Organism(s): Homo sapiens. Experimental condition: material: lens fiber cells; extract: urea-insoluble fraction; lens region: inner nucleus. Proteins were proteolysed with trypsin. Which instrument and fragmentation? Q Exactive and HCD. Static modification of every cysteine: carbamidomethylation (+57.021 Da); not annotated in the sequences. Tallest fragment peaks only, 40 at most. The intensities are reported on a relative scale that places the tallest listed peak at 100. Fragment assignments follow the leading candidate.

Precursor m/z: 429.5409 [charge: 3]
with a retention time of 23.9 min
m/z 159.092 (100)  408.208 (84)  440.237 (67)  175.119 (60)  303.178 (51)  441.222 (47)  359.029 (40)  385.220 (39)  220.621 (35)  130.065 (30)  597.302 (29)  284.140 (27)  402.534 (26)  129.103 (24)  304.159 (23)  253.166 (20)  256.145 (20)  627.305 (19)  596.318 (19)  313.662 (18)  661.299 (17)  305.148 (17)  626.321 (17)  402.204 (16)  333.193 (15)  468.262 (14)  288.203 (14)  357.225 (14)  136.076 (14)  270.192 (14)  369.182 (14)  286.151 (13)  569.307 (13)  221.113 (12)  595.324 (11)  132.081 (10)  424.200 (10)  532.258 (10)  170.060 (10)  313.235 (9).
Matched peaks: 175.119 [y1 +R] | 303.178 [y2 +Q] | 440.237 [y3 +H] | 220.621 [y3 2+] | 626.321 [y4 +W] | 313.662 [y4 2+] | 270.192 [b2 +IR] | 385.220 [b3 +D] | 532.258 [b4 +M(ox)] | 661.299 [b5 +Q(deam)] | 286.151 [y2-NH3] | 305.148 [y4-NH3 2+] | 253.166 [b2-NH3] | 597.302 [b5-CH4SO] | 357.225 [a3] | 408.208 [prec-CH4SO 3+] | 159.092 [W immonium]
Best candidate: IRDM(ox)Q(deam)WHQR - firm
PTMs: oxidation on M4 and deamidation on Q5
Calculated mass: 1285.5986 Da
Error: +1.8 ppm
Intensity explained: 58%
From protein: Beta-crystallin B2 (CRYBB2, P43320)
Organism: Homo sapiens
Order taken from the database: I1-R2